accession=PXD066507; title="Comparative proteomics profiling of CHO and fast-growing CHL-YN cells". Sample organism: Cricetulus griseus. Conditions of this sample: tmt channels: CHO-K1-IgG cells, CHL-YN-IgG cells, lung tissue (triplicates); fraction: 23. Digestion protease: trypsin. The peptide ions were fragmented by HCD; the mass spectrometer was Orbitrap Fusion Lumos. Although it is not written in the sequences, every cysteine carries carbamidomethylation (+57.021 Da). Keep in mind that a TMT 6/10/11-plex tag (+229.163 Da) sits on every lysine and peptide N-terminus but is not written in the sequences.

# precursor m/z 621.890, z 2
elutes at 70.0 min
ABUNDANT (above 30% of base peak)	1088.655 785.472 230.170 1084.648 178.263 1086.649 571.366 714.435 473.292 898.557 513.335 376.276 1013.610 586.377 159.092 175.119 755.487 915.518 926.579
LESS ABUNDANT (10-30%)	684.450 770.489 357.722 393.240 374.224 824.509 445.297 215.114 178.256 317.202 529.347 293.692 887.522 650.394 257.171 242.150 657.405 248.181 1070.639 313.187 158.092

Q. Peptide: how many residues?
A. 10 residues.

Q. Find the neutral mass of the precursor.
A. Subtract 1.00728 from the m/z and multiply the result by 2: 1241.765 Da.

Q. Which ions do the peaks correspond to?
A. 175.119 y1 +R, 529.347 y5, 657.405 y6 +Q, 770.489 y7 +L, 926.579 y9 +GV, 317.202 b1 +S, 374.224 b2 +G, 473.292 b3 +V, 586.377 b4 +L, 714.435 b5 +Q, 785.472 b6 +A, 898.557 b7 +L, 158.092 y1-NH3, 215.114 y2-NH3, 445.297 a3, 313.187 LQA internal, 230.170 whole tag

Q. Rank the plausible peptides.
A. SGVLQALLGR
Assignment confidence: almost certain

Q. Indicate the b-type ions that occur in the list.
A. b1, b2, b3, b4, b5, b6 and b7.

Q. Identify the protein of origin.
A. Mitochondrial Rho GTPase (Rhot1, A0A9J7H2L4), residues 445 to 454.

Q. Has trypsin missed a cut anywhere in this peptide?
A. Missed sites: 0.